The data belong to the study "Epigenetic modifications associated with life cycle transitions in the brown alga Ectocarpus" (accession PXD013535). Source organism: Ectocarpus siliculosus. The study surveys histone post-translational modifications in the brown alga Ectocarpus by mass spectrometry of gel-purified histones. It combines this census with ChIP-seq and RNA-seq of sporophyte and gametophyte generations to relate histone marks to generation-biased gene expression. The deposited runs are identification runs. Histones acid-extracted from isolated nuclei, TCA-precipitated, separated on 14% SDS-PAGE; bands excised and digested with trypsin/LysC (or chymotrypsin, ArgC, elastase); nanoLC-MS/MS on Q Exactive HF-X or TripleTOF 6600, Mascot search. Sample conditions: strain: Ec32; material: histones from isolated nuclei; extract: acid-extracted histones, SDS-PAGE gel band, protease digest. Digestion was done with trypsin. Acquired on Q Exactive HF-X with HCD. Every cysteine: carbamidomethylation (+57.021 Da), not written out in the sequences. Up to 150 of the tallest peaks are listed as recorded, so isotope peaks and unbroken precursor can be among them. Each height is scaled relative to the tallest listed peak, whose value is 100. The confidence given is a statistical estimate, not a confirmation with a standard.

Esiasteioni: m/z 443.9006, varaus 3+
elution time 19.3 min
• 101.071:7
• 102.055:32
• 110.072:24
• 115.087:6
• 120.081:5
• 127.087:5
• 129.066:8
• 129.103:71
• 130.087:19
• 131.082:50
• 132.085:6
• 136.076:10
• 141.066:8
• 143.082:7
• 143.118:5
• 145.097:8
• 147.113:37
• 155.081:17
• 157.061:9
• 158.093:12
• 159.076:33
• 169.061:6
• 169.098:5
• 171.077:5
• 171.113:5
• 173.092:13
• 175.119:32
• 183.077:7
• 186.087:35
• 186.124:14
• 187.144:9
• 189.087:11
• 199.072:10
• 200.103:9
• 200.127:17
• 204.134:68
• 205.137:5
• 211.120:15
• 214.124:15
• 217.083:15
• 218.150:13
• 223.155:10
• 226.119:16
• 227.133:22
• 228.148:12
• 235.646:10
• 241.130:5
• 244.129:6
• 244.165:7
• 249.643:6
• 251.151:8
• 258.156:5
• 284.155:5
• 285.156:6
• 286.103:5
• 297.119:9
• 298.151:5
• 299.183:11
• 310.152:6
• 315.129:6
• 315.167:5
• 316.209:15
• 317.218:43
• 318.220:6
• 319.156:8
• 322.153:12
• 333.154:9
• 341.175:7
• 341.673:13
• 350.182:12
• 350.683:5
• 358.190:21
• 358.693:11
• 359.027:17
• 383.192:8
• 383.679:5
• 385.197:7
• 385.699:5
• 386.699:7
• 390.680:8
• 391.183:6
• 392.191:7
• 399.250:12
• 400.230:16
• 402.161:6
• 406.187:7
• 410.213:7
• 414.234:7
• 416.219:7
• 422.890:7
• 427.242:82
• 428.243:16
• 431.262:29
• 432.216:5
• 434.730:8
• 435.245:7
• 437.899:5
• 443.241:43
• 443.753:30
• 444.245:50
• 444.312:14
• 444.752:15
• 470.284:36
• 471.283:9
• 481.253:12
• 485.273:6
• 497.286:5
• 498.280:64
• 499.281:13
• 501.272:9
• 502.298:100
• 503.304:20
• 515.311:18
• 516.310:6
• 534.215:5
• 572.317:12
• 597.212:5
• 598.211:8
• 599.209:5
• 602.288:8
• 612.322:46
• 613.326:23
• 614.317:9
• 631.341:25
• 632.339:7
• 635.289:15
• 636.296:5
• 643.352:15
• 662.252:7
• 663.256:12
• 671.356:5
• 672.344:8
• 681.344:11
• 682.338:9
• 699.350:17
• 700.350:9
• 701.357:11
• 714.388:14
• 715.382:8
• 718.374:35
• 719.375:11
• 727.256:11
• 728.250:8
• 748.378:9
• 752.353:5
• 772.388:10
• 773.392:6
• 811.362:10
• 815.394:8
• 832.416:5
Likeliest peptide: ARAQANSEANLGK, high
Modified residues: none; Chemical formula: C53H92N20O20; Share of listed intensity explained: 53%; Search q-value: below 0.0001; Protein match: Fructose-bisphosphate aldolase (FBA1, D7FNZ9); Position in protein: 365-377; Order taken from the database: A1-R2
Explained peaks: y5 (502.298); b4 (427.242); y1-18 (129.103); y2 (204.134); b5 (498.280); b6 (612.322); y3 (317.218); y1 (147.113); a5 (470.284); y7 (718.374); int AN (186.087); immonium E (102.055); y4 (431.262); y6 (631.341); b6 iso1 (613.326); y5 iso1 (503.304); y1-17 (130.087); b7 (699.350); b4 iso1 (428.243); int SE (217.083); b2-17 (211.120); b4(2+) (214.124); y2-18 (186.124); b5 iso1 (499.281); b5-17 (481.253); int AN-28 (158.093); b7(2+) (350.182); b2 (228.148); int SE-28 (189.087); b3 (299.183); b7-18 (681.344); y7 iso1 (719.375); int SE-18 (199.072); b8-17 (811.362); int EAN-18 (297.119); int AQ (200.103); b7 iso1 (700.350); y6-17 (614.317); a5 iso1 (471.283); y8-17 (815.394); b4-17 (410.213); b7-18(2+) (341.175); immonium Q (101.071); y6 iso1 (632.339); b8-17(2+) (406.187); y4-17 (414.234); y3 iso1 (318.220); y5-17 (485.273); int ANSE (402.161); b5(2+) (249.643); int EAN (315.129); int NLG (285.156); y8 (832.416); b6-17(2+) (298.151); a7 (671.356); b5-17(2+) (241.130); int LG (171.113); y2 iso1 (205.137); b7(2+) iso1 (350.683); int LG-28 (143.118); prec-18(3+) (437.899)